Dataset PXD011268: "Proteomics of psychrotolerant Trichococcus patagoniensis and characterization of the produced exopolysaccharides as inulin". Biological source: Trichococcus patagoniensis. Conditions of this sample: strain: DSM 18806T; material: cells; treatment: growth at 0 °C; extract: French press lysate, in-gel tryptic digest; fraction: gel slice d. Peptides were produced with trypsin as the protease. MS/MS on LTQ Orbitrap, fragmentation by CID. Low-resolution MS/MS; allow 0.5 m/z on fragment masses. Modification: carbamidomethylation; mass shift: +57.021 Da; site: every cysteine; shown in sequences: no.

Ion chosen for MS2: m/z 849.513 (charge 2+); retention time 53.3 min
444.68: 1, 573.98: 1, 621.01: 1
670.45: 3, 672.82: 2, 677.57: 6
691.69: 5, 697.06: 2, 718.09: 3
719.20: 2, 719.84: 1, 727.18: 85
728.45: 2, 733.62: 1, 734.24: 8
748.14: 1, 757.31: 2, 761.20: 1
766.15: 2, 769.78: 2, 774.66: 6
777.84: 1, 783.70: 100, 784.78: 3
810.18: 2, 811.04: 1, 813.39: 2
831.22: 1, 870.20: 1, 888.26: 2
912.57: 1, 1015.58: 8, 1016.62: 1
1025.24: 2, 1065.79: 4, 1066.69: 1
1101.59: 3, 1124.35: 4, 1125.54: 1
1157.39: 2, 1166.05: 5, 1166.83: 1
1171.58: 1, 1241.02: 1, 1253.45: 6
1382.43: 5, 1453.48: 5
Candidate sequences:
  LVLTQAALSKVEEALI	0.95
Molecular formula: C77H136N18O24
Theoretical neutral mass: 1696.9975 Da
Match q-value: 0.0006
Species: Trichococcus patagoniensis
Residues the ladder does not order: L1-A7, S9-K10
Peak labels:
ion	m/z
y5	573.98
y13-H2O++	677.57
b13++	691.69
b7	697.06
b14++	727.18
y14-H2O++	734.24
b15++ or y15-H2O++	783.70
b8	810.18
b8 13C	811.04
b10	1025.24
b11	1124.35
b11 13C	1125.54
b13	1382.43
b14	1453.48